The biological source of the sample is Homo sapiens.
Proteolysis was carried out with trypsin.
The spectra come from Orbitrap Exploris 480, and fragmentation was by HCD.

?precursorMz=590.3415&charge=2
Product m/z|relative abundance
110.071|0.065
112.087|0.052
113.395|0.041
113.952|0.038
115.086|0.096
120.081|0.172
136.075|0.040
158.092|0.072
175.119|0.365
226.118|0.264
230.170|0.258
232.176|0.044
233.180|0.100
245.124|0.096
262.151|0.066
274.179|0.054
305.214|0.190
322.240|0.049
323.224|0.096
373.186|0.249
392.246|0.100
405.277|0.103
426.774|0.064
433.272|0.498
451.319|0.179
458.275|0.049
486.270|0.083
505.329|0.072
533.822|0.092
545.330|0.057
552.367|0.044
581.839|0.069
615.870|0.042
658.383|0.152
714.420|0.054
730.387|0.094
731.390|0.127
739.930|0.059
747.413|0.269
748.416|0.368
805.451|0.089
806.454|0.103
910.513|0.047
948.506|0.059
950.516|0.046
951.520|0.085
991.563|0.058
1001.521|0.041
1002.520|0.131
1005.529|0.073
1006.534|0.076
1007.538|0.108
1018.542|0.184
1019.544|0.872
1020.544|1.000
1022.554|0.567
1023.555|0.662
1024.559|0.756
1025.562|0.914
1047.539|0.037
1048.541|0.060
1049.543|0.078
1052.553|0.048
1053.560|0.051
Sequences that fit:
- [TMTpro]-QPQFISR (confidence 98%)
Precursor error: -4.1 ppm
Share of listed intensity explained: 20%
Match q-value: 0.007
Fragment matches: 112.087 is imm(R-NH3); 120.081 is imm(F); 158.092 is y1-NH3; 175.119 is y1; 245.124 is y2-NH3; 262.151 is y2; 305.214 is tag ion; 405.277 is a1; 433.272 is b1; 658.383 is b3; 730.387 is y6-NH3; 747.413 is y6; 805.451 is b4